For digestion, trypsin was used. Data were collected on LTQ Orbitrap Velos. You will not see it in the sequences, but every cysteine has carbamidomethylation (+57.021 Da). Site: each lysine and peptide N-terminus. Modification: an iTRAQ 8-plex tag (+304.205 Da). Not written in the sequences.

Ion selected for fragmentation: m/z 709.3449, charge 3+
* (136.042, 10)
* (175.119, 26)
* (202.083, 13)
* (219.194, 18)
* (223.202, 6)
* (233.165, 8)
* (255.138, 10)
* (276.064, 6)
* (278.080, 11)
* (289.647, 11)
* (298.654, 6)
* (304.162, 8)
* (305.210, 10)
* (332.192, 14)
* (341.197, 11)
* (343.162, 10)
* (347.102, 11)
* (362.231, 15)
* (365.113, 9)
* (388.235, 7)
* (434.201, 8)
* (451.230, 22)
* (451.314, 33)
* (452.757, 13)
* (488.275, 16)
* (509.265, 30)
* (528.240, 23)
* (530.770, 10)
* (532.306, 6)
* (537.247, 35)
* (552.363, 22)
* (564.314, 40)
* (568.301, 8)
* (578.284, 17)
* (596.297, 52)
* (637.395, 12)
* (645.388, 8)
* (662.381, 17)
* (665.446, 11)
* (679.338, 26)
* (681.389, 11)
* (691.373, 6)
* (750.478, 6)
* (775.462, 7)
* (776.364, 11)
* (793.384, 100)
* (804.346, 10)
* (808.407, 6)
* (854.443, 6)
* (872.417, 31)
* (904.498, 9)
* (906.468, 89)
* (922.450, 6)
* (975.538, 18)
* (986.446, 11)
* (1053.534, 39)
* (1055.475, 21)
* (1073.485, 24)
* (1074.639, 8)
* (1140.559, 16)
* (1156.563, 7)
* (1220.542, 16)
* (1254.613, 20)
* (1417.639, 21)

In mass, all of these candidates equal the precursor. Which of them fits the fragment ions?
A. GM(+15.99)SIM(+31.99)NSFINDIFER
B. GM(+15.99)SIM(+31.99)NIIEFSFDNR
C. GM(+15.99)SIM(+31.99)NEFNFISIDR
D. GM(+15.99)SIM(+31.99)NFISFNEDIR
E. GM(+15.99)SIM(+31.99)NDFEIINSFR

GM(+15.99)SIM(+31.99)NSFINDIFER, listed as A. Matching the b and y ions to the spectrum gives 18 for A, 9 for B, 9 for C, 10 for D and 9 for E.

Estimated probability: 90%
Ions assigned: 175.12: y1 | 202.08: int(NS) | 278.08: int(M(+31.99)N) | 304.16: y2 | 305.21: cleaved tag | 343.16: int(IND) | 347.10: int(M(+31.99)NS-H2O) | 362.23: b1 | 365.11: int(M(+31.99)NS) | 434.20: y3-NH3 | 451.23: y3 | 509.27: b2 | 532.31: b3-CH4SO | 564.31: y4 | 568.30: a3 | 578.28: b3-H2O | 596.30: b3 | 645.39: b4-CH4SO | 679.34: y5 | 691.37: b4-H2O | 776.36: y6-NH3 | 793.38: y6 | 872.42: b5 | 906.47: y7 | 986.45: b6 | 1053.53: y8 | 1055.48: b7-H2O | 1073.49: b7 | 1140.56: y9 | 1156.56: b8-CH4SO | 1220.54: b8 | 1254.61: y10 | 1417.64: y11